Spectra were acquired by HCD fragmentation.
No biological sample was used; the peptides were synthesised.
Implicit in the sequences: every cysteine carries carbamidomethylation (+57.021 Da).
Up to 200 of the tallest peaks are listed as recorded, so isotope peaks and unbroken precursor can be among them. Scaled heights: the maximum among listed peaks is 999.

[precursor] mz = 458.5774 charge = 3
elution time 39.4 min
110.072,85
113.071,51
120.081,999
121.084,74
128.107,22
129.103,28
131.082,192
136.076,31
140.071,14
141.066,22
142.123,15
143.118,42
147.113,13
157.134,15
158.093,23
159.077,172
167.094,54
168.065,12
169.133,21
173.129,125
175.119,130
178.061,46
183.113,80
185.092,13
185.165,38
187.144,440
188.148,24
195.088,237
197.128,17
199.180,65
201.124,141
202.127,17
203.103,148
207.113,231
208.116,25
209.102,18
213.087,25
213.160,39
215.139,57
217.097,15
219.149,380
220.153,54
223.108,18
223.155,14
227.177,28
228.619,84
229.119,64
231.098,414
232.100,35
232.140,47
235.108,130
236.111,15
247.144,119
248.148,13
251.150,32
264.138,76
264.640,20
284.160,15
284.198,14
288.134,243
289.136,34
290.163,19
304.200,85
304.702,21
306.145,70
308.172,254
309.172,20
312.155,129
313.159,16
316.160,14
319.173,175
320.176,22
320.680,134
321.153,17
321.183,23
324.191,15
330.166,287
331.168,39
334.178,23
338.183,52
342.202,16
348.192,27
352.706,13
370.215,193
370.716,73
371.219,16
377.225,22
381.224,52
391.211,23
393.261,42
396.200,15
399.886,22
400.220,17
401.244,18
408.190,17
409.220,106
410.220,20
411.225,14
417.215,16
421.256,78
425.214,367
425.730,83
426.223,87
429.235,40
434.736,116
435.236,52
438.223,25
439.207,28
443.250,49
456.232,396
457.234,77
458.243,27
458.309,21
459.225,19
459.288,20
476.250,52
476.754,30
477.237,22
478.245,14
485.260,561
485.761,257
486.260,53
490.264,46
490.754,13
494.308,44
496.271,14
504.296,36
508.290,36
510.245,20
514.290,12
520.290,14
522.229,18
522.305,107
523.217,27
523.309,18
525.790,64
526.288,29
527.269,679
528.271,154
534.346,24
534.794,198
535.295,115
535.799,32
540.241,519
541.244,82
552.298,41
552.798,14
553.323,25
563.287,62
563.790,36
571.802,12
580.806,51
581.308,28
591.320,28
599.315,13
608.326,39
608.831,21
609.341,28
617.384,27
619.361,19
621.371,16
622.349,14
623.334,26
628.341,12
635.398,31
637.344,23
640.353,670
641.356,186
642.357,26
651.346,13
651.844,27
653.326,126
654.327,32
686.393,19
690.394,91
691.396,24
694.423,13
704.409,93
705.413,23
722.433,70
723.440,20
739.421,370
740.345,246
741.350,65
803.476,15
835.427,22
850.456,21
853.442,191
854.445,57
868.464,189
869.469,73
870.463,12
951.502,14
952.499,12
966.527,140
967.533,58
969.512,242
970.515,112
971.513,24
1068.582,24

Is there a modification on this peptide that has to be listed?
No, there is none to report.

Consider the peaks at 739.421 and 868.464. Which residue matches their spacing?
Difference 129.043, in line with glutamate (E) (residue mass 129.043).

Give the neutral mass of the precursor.
A neutral mass of 1372.710 Da follows from (m/z − 1.00728) × 3.

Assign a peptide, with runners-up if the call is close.
ASFVTEVLAHSGR (0.99)

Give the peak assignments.
175.12 [y_1] | 232.14 [y_2] | 319.17 [y_3] | 456.23 [y_4] | 228.62 [y_4^2] | 527.27 [y_5] | 264.14 [y_5^2] | 640.35 [y_6] | 320.68 [y_6^2] | 739.42 [y_7] | 370.22 [y_7^2] | 868.46 [y_8] | 434.74 [y_8^2] | 969.51 [y_9] | 485.26 [y_9^2] | 1068.58 [y_10] | 534.79 [y_10^2] | 608.33 [y_11^2] | 651.84 [y_12^2] | 159.08 [b_2] | 306.15 [b_3] | 158.09 [y_1-17] | 438.22 [y_4-18] | 439.21 [y_4-17] | 510.25 [y_5-17] | 622.35 [y_6-18] | 850.46 [y_8-18] | 425.73 [y_8-18^2] | 426.22 [y_8-17^2] | 951.50 [y_9-18] | 476.25 [y_9-18^2] | 525.79 [y_10-18^2] | 141.07 [b_2-18] | 288.13 [b_3-18] | 131.08 [a_2] | 173.13 [internal VT-28] | 183.11 [internal VT-18] | 185.17 [internal VL-28] | 201.12 [internal VT] | 203.10 [internal TE-28] | 207.11 [internal SF-28] | 209.10 [internal AH] | 213.09 [internal TE-18] | 213.16 [internal VL] | 217.10 [internal SF-18] | 219.15 [internal FV-28] | 229.12 [internal EV] | 231.10 [internal TE] | 235.11 [internal SF] | 247.14 [internal FV] | 284.20 [internal VLA] | 312.16 [internal VTE-18] | 324.19 [internal EVL-18] | 330.17 [internal VTE] | 334.18 [internal SFV] | 342.20 [internal EVL] | 348.19 [internal FVT] | 409.22 [internal LAHS] | 421.26 [internal VLAH] | 429.24 [internal VTEV] | 443.25 [internal TEVL] | 477.24 [internal FVTE] | 110.07 [H immonium] | 120.08 [F immonium] | 121.08 [F immonium isotope] | 202.13 [internal VT isotope] | 208.12 [internal SF-28 isotope] | 220.15 [internal FV-28 isotope] | 232.10 [internal TE isotope] | 236.11 [internal SF isotope] | 248.15 [internal FV isotope] | 264.64 [y_5^2 isotope] | 289.14 [b_3-18 isotope] | 313.16 [internal VTE-18 isotope] | 320.18 [y_3 isotope] | 321.18 [y_6^2 isotope] | 331.17 [internal VTE isotope] | 370.72 [y_7^2 isotope] | 371.22 [y_7^2 2nd isotope] | 410.22 [internal LAHS isotope] | 435.24 [y_8^2 isotope] | 457.23 [y_4 isotope] | 476.75 [y_9-18^2 isotope] | 478.25 [internal FVTE isotope] | 485.76 [y_9^2 isotope] | 486.26 [y_9^2 2nd isotope] | 526.29 [y_10-18^2 isotope] | 528.27 [y_5 isotope] | 535.30 [y_10^2 isotope] | 535.80 [y_10^2 2nd isotope] | 608.83 [y_11^2 isotope] | 641.36 [y_6 isotope] | 642.36 [y_6 2nd isotope] | 869.47 [y_8 isotope] | 952.50 [y_9-18 isotope] | 970.52 [y_9 isotope] | 971.51 [y_9 2nd isotope]